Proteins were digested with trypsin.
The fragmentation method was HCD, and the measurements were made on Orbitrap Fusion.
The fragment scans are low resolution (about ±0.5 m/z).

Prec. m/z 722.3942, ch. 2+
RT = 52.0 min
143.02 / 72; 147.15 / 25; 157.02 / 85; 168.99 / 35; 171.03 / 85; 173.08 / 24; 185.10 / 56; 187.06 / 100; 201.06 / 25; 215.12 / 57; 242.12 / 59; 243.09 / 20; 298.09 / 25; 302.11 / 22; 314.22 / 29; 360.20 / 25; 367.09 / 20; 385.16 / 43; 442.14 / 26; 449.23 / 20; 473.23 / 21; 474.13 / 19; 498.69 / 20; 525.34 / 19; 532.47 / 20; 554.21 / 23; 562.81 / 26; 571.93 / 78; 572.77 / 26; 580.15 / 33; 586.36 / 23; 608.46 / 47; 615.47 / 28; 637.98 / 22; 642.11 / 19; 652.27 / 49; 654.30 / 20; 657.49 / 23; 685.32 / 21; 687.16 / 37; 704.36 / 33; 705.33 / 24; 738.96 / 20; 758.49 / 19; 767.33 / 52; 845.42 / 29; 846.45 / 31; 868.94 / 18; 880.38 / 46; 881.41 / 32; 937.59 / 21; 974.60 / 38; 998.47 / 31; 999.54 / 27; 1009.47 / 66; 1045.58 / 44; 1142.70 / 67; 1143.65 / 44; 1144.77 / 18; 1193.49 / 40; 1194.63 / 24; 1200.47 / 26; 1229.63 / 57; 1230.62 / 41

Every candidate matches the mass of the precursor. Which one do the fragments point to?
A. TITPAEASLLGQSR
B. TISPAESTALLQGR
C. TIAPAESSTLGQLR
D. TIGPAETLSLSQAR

B fits best. b and y ions with a match: 3 for A, 14 for B, 7 for C and 4 for D.

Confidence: 0.99
Peak identities: 187.06 [a2], 215.12 [b2], 302.11 [b3], 360.20 [y3], 473.23 [y4], 571.93 [y11++], 586.36 [y5], 615.47 [y12++], 657.49 [y6], 758.49 [y7], 845.42 [y8], 974.60 [y9], 1045.58 [y10], 1142.70 [y11], 1143.65 [y11 13C], 1229.63 [y12], 1230.62 [y12 13C]